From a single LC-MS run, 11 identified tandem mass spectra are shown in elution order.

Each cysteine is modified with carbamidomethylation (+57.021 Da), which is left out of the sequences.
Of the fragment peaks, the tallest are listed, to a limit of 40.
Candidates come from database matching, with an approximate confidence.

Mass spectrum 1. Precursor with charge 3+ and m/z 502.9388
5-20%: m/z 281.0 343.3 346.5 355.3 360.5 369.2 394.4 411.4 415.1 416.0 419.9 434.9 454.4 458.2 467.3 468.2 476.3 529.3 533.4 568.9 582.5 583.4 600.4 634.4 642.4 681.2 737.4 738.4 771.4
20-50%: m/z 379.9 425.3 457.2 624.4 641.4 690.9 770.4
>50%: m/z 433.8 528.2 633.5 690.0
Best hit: KLEAASHELANAPR (secure)
Formula: C64H107N21O21
Taxon: Trypanosoma cruzi
Precursor neutral mass: 1505.795 Da
Peak assignments:
343.3 y3+
369.2 b7++
379.9 y11+++
433.8 b8++
454.4 y8++
457.2 y4+
528.2 y5+
529.3 y5+ iso1
533.4 y10++
568.9 y11++
600.4 b6+
624.4 y6-NH3+ or y12-H2O++
633.5 y12++
641.4 y6+
642.4 y6+ iso1
690.0 y13++
737.4 b7+
770.4 y7+
771.4 y7+ iso1

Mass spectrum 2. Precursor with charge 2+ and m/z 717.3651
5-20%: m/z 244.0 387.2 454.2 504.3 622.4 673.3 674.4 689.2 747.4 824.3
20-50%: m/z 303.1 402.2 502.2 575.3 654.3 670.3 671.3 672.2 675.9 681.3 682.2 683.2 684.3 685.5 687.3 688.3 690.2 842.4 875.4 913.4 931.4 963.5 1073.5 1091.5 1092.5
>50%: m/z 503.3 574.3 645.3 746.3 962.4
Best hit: TAAVESETAATVQR (secure)
Formula: C58H100N18O24
Taxon: Trypanosoma cruzi
Precursor neutral mass: 1432.716 Da
Peak assignments:
244.0 b3+
303.1 y2+
402.2 y3+
454.2 b5-H2O+
503.3 y4+
504.3 y4+ iso1
574.3 y5+
575.3 y5+ iso1
622.4 y12-H2O++
645.3 y6+
670.3 b7-H2O+
688.3 b7+
746.3 y7+
747.4 y7+ iso1
842.4 b9-H2O+
875.4 y8+
913.4 b10-H2O+
931.4 b10+
962.4 y9+
963.5 y9+ iso1
1091.5 y10+
1092.5 y10+ iso1

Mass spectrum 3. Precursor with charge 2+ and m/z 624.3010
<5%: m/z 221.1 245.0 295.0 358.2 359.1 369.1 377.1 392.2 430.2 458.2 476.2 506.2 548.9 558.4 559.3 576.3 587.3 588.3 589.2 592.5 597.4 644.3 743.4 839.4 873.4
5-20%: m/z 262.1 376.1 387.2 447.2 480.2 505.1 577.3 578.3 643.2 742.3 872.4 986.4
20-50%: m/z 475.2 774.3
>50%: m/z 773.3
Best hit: NFNVPVGQCGR (secure)
Formula: C52H82N18O16S
Taxon: Trypanosoma cruzi
Precursor neutral mass: 1246.587 Da
Peak assignments:
245.0 b2-NH3+
262.1 b2+
358.2 b3-H2O+
359.1 b3-NH3+
376.1 b3+
377.1 b3+ iso1
387.2 y7++
392.2 y3+
447.2 a4+
458.2 b4-NH3+
475.2 b4+
476.2 b4+ iso1
577.3 y5+
773.3 y7+
774.3 y7+ iso1
839.4 b8-NH3+
872.4 y8+
873.4 y8+ iso1
986.4 y9+

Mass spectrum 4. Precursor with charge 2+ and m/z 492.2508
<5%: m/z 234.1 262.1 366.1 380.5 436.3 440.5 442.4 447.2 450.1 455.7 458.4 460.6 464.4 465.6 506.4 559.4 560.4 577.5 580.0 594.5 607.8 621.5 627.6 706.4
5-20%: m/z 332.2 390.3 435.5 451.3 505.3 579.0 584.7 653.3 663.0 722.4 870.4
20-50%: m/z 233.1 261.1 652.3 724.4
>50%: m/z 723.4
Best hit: LFAFDSQR (secure)
Formula: C45H66N12O13
Taxon: Trypanosoma cruzi
Precursor neutral mass: 982.487 Da
Peak assignments:
233.1 a2+
261.1 b2+
332.2 b3+
390.3 y3+
451.3 a4+
505.3 y4+
506.4 y4+ iso1
652.3 y5+
653.3 y5+ iso1
706.4 y6-NH3+
723.4 y6+
724.4 y6+ iso1
870.4 y7+

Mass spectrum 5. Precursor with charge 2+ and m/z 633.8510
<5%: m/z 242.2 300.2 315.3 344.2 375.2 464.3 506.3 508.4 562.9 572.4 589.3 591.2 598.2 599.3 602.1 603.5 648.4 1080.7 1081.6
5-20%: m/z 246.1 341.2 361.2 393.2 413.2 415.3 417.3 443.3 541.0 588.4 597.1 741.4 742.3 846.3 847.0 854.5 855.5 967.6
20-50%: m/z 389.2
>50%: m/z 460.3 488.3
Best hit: SVLLLNYDTTK (probable)
Formula: C57H95N13O19
Taxon: Trypanosoma cruzi
Precursor neutral mass: 1265.687 Da
Peak assignments:
300.2 b3+
413.2 b4+
464.3 y4+
508.4 b5-H2O+
541.0 y9++
741.4 y6+
742.3 y6+ iso1
854.5 y7+
855.5 y7+ iso1
967.6 y8+
1080.7 y9+

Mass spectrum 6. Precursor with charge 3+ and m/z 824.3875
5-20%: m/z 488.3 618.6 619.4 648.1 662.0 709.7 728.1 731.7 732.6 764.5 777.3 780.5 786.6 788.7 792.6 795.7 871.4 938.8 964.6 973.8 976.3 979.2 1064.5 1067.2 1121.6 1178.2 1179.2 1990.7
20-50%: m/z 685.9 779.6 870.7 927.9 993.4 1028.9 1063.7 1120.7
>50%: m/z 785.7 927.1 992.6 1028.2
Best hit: RMEISSPENLHCADVLMAANNV (probable)
Formula: C101H167N31O35S3
Taxon: Trypanosoma cruzi
Precursor neutral mass: 2470.141 Da
Peak assignments:
488.3 y5+
618.6 b16+++
648.1 b11++
662.0 b17+++
685.9 b18+++
709.7 b19+++
728.1 b12++
732.6 y7+
779.6 b21-H2O+++
785.7 b21+++
870.7 b15++
927.1 b16++
992.6 b17++
1028.2 y19++ or b18++
1063.7 b19++
1120.7 b20++

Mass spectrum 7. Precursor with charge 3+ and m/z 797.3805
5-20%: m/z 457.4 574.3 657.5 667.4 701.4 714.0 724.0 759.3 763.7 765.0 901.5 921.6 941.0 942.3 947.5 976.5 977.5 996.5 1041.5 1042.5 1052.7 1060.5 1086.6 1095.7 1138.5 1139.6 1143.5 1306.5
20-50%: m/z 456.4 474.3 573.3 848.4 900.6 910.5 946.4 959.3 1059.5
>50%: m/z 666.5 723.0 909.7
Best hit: TVNEEPFELPDGTIM(+15.99)QVGNQR (probable)
Formula: C101H160N28O37S
Precursor neutral mass: 2389.120 Da
Peak assignments:
474.3 y4+
573.3 y5+
574.3 y5+ iso1
657.5 y12-H2O++
666.5 y12++
701.4 y6+
714.0 y13-H2O++
723.0 y13++
848.4 y7+
900.6 b16-H2O++ or y16-H2O++
909.7 y16++ or b16++
946.4 b8+
947.5 b8+ iso1
1041.5 b9-H2O+
1042.5 b9-NH3+
1059.5 b9+
1060.5 b9+ iso1
1086.6 y19-H2O++
1095.7 y19++

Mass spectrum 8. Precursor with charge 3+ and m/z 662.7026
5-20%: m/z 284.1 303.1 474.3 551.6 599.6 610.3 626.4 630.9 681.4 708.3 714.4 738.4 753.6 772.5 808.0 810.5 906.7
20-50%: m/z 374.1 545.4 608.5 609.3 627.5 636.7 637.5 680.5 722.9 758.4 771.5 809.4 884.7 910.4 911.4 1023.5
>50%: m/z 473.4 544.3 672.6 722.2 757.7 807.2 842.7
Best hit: AFDFTRPPVAIGAVAVAQR (secure)
Formula: C91H144N26O24
Taxon: Trypanosoma cruzi
Precursor neutral mass: 1985.086 Da
Peak assignments:
303.1 y2+
374.1 y3+
473.4 y4+
474.3 y4+ iso1
544.3 y5+
545.4 y5+ iso1
551.6 b10++ or y16+++
608.5 b11++
626.4 y6-NH3+
636.7 b12++
672.6 b13++
714.4 y7+
722.2 b14++
738.4 b6+
753.6 y15++
757.7 b15++
771.5 y8+
772.5 y8+ iso1
807.2 b16++
842.7 b17++
884.7 y17++
906.7 b18++

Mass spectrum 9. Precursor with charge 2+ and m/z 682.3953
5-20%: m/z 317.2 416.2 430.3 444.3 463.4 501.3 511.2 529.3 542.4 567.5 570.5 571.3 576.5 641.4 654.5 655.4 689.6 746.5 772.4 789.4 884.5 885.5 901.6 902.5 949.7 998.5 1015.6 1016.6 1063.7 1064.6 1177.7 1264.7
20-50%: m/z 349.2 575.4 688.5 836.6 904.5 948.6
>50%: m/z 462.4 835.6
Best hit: VSNDLFLILTTK (secure)
Formula: C63H106N14O19
Taxon: Trypanosoma cruzi
Precursor neutral mass: 1362.776 Da
Peak assignments:
349.2 y3+
416.2 b4+
444.3 y4-H2O+
462.4 y4+
463.4 y4+ iso1
501.3 a5+
511.2 b5-H2O+
529.3 b5+
575.4 y5+
576.5 y5+ iso1
688.5 y6+
689.6 y6+ iso1
772.4 b7-NH3+
789.4 b7+
835.6 y7+
836.6 y7+ iso1
884.5 b8-H2O+
885.5 b8-NH3+
902.5 b8+
948.6 y8+
949.7 y8+ iso1
998.5 b9-NH3+
1015.6 b9+
1063.7 y9+
1064.6 y9+ iso1
1177.7 y10+
1264.7 y11+

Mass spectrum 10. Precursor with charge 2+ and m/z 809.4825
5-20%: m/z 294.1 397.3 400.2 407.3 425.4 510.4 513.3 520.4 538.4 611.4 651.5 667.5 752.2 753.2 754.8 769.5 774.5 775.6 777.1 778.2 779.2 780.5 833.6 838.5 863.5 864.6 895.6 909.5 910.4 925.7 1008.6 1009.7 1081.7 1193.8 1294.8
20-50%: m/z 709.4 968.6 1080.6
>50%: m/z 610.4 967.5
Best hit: LPLTLIEEVPLPQR (secure)
Formula: C75H128N18O21
Taxon: Trypanosoma cruzi
Precursor neutral mass: 1616.950 Da
Peak assignments:
397.3 a4+
400.2 y3+
407.3 b4-H2O+
425.4 b4+
510.4 a5+
513.3 y4+
520.4 b5-H2O+
538.4 b5+
610.4 y5+
611.4 y5+ iso1
651.5 b6+
709.4 y6+
753.2 y13++
780.5 b7+
838.5 y7+
909.5 b8+
910.4 b8+ iso1
967.5 y8+
968.6 y8+ iso1
1008.6 b9+
1009.7 b9+ iso1
1080.6 y9+
1081.7 y9+ iso1
1193.8 y10+
1294.8 y11+

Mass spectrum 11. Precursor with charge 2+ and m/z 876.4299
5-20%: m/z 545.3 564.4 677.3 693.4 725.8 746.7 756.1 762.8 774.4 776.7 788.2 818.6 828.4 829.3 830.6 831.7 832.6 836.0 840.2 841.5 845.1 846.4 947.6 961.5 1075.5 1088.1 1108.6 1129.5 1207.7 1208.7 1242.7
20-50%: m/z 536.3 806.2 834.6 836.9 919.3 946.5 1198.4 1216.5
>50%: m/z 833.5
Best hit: (+42.01)-ATDEM(+15.99)AELPTVTLFR (probable)
Formula: C76H122N18O27S
Precursor neutral mass: 1750.845 Da
Peak assignments:
536.3 y4+
677.3 b6+
788.2 b7-H2O+
806.2 b7+
833.5 y7+
834.6 y7+ iso1
919.3 b8+
946.5 y8+
947.6 y8+ iso1
1075.5 y9+
1129.5 y10-NH3+
1198.4 b11-H2O+
1216.5 b11+

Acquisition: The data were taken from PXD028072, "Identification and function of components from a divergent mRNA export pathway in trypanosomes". Species of origin: Trypanosoma cruzi Dm28c. Sample details: strain: Dm28c; genotype: wild type. Protease used: trypsin. MS instrument: LTQ Orbitrap XL ETD. Expect fragment mass errors of up to 0.5 m/z.